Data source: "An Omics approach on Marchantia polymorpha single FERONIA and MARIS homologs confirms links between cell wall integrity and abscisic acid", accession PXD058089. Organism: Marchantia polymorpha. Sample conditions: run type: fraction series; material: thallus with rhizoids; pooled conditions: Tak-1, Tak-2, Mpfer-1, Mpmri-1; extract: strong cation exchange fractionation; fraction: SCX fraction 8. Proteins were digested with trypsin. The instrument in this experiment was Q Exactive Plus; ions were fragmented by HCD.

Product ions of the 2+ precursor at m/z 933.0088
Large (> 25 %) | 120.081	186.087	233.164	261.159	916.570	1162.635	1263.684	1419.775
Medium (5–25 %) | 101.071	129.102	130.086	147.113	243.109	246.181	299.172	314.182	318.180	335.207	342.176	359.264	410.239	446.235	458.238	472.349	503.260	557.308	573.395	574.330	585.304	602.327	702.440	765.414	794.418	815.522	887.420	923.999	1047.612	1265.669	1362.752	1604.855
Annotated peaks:
m/z 101.071: immonium Q
m/z 120.081: immonium F
m/z 129.102: y1-H2O
m/z 130.086: y1-NH3
m/z 147.113: y1
m/z 186.087: internal GQ
m/z 233.164: a2
m/z 243.109: internal GQG
m/z 246.181: y2
m/z 261.159: b2
m/z 299.172: internal LGQ
m/z 318.180: b3
m/z 342.176: internal GQGV
m/z 359.264: y3
m/z 446.235: b4
m/z 472.349: y4
m/z 503.260: b5
m/z 573.395: y5
m/z 574.330: a6
m/z 585.304: b6-NH3
m/z 602.327: b6
m/z 702.440: y6
m/z 765.414: y14-H2O^2
m/z 794.418: y15-NH3^2
m/z 815.522: y7
m/z 916.570: y8
m/z 923.999: precursor-H2O^2
m/z 1047.612: y9
m/z 1162.635: y10
m/z 1263.684: y11
m/z 1362.752: y12
m/z 1419.775: y13
m/z 1604.855: y15
First choice: FLGQGVTDMTIETILVK, high, 99%
Theoretical neutral mass: 1864.0016 Da | Mass error: +0.8 ppm | Observed mass: 1864.003 Da | Residues whose order the peaks leave open: F1-L2